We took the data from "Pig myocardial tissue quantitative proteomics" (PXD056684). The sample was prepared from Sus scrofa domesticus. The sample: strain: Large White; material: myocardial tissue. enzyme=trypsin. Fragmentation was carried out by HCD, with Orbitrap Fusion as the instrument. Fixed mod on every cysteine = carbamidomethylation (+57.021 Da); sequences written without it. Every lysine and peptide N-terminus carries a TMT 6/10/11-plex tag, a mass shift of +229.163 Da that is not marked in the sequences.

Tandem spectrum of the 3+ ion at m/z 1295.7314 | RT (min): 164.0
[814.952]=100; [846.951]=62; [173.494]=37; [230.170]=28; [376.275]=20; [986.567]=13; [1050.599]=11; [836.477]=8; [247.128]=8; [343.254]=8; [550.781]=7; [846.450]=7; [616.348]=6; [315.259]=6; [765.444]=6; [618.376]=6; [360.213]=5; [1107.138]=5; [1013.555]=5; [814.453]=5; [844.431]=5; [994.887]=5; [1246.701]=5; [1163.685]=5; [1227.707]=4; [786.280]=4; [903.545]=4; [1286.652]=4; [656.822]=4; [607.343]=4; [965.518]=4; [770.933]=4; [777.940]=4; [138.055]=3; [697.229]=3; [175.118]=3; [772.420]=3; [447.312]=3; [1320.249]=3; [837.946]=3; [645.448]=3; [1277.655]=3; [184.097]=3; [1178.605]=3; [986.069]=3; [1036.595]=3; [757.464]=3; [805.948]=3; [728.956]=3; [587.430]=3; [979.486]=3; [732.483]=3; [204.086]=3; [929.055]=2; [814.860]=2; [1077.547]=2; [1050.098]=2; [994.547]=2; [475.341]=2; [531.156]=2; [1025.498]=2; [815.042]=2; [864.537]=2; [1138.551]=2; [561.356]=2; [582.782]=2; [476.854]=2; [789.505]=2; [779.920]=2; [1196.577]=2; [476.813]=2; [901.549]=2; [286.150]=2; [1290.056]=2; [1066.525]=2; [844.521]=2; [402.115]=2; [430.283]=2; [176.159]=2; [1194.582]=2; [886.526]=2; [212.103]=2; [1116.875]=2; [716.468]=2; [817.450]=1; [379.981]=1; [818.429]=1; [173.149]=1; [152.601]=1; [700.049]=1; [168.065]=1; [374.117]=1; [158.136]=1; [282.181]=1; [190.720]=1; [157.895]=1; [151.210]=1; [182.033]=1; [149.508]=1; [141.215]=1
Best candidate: KEQTPGKGTLEDQIIQANPALEAFGNAK
Confidence: almost certain, 99%
Formula: C161[13C]16H290N40[15N]4O52
Mass error: -2.4 ppm
Bond coverage: 20 of 27
Residues whose order the peaks leave open: T4-K7, T9-L10, A17-N18, P19-L21
Peak labels: y1 376.275; y2 447.312; y3 561.356; y4 618.376; y5 765.444; y6 836.477; y7 965.518; y10 1246.701; b1 587.430; b2 716.468; b3 844.521; b7²⁺ 728.956; b8²⁺ 757.464; b10²⁺ 864.537; b11²⁺ 929.055; b12²⁺ 986.567; b13²⁺ 1050.599; b14²⁺ 1107.138; b15²⁺ 1163.685; b16²⁺ 1227.707; b18²⁺ 1320.249; y2-NH3 430.283; p-NH3³⁺ 1290.056; internal PAL 282.181; intact tag 230.170